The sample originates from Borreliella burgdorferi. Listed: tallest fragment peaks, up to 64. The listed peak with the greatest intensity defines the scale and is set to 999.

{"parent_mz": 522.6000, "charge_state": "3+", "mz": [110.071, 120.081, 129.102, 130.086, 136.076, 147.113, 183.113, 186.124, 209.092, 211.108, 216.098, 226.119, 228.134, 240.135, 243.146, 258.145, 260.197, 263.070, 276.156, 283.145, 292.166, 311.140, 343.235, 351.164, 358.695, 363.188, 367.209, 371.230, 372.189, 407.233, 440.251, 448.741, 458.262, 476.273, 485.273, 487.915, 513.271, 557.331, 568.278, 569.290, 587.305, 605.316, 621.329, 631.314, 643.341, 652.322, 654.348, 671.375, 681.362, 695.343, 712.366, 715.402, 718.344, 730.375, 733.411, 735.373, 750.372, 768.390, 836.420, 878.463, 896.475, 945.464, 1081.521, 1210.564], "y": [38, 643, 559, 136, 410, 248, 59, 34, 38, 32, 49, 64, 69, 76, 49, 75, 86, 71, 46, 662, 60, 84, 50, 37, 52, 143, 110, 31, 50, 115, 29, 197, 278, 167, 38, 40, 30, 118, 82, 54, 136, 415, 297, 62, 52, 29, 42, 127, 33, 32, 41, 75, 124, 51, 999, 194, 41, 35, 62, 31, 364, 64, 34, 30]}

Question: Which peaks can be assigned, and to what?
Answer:
y1-H2O 129.102
y5 621.329
y4-CH4SO 458.262
y1 147.113
y6 735.373
y1-NH3 130.086
y6-CH4SO 671.375
y6-NH3 718.344
y5-CH4SO 557.331
y3 407.233
y2 260.197
b2 228.134
b9 945.464
y7 836.420
b5-NH3 569.290
b6 643.341
b7 730.375
y3-CH4SO 343.235
int NKE 372.189
b7-H2O 712.366
b4 485.273
y10 1081.521
b2-NH3 211.108
y11 1210.564

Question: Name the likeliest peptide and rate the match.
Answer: LNKETGSTNVDM[Oxidation]LK, probability 99%

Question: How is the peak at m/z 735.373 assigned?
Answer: Peak at m/z 735.373, assigned y6: the last 6 residues (NVDMLK), charge 1+.

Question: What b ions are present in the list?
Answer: b2, b4, b6, b7 and b9.